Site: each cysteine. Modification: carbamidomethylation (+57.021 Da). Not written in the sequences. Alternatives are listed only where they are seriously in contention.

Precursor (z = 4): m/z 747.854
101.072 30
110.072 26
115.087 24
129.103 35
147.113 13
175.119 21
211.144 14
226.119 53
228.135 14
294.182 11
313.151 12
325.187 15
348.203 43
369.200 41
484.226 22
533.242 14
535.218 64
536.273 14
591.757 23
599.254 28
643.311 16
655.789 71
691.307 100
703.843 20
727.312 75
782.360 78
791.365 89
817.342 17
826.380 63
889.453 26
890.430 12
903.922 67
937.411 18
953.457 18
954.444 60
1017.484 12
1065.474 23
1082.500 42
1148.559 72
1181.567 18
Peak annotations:
101.072: imm(Q)
110.072: imm(H)
175.119: y(1)+
226.119: internal-PQ
228.135: internal-QV
313.151: internal-SPQ
325.187: internal-PQV
369.200: y(3)+
484.226: y(4)+
533.242: y(9)-NH3++
535.218: b(8)++
536.273: y(14)+++
591.757: b(9)++
599.254: y(5)+
655.789: b(10)++
691.307: b(11)++
703.843: y(12)++
727.312: y(6)+
782.360: b(13)-H2O++
791.365: b(13)++
817.342: b(6)+
826.380: y(7)+
903.922: b(15)++
937.411: y(8)-NH3+
953.457: b(16)++
954.444: y(8)+
1017.484: b(17)++
1065.474: y(9)-NH3+
1082.500: y(9)+
1181.567: y(10)+
Candidate: RHCAYEHDIQALSPQVQQVQDDGHR isolated at M+1
Match confidence: 90%
Next best: none
Molecular formula: C124H191N43O42S
Explained intensity: 81%
Backbone bonds with an ion: 15 of 24
Protein match: Spectrin beta chain, non-erythrocytic 2 (SPTBN2, O15020)

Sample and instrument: Sample from Homo sapiens. Sample conditions: material: kidney tissue; method: LC-MS/MS, Q Exactive HF. The protein sample was treated with trypsin for digestion. Peptide fragmentation: HCD.